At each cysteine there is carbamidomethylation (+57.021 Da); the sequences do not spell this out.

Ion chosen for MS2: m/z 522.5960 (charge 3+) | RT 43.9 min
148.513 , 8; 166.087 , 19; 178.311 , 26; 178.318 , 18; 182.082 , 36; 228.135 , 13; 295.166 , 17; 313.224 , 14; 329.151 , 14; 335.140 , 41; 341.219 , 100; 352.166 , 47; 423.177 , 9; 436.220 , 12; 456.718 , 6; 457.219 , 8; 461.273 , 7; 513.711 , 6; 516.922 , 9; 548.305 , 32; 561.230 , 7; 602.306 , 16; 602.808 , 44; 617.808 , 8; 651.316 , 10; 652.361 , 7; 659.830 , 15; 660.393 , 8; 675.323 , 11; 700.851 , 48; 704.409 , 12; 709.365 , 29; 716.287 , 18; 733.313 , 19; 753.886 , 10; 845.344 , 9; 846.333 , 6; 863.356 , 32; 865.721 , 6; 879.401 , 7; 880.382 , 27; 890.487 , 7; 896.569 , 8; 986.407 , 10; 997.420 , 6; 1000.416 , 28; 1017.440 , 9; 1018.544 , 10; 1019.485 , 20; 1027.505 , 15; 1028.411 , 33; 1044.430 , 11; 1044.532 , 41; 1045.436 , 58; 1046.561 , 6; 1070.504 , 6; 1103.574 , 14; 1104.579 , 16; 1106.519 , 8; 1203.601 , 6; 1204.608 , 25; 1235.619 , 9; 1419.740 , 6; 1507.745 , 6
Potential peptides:
1. TVDKSRWQEGNVF [confident, 99%]
Monoisotopic mass: 1564.7634 Da
Intensity explained: 30%
Cleavages seen: 11 of 12
Taxon: Homo sapiens
Residues the ladder does not order: T1-V2
Annotated peaks:
700.851: b12(2+)
602.808: c10(2+)
548.305: c5
709.365: c12(2+)
1204.608: c10
1019.485: z8
166.087: y1
659.830: c11(2+)
436.220: y4
704.409: c6
675.323: z11(2+)
651.316: b11(2+)
1018.544: c8
1235.619: z10+H
516.922: p-NH3(3+)
1106.519: z9
617.808: z10(2+)
461.273: c4
890.487: c7
879.401: y7
1203.601: c10-H

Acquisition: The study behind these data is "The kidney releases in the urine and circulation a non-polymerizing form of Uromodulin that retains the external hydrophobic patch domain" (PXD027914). The origin of the sample is Homo sapiens. Experimental condition: method: Orbitrap Fusion Lumos, chymotrypsin digest, EThcD. Proteins were subjected to digestion with chymotrypsin. MS/MS fragmentation: EThcD.